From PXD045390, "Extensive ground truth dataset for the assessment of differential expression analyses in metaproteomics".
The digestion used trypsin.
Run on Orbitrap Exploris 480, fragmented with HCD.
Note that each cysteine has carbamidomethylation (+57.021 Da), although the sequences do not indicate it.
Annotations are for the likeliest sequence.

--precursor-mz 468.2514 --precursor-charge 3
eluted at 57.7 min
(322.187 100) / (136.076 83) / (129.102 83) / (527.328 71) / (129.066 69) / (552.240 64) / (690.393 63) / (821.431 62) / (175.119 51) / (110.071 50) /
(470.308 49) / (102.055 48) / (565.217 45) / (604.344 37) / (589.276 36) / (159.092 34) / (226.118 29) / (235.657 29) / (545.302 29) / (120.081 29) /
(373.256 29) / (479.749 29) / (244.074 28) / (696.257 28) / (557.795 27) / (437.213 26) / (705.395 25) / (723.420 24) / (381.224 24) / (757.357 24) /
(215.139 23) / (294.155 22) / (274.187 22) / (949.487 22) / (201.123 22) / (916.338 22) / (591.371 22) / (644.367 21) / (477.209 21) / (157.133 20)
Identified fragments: 175.119 y1 +R, 322.187 y2 +F, 437.213 y3 +D, 552.240 y4 +D, 723.420 b6, 381.224 b3-H2O, 102.055 a1, 215.139 a2, 120.081 F immonium
Leading candidate: ELRPLNKDDFR 0.99
Modified residues: none; Chemical formula: C61H99N19O19; Monoisotopic mass: 1401.7365 Da; Explained intensity: 25%; Precursor neutral mass: 1401.732 Da; Specificity: one end was not made by the enzyme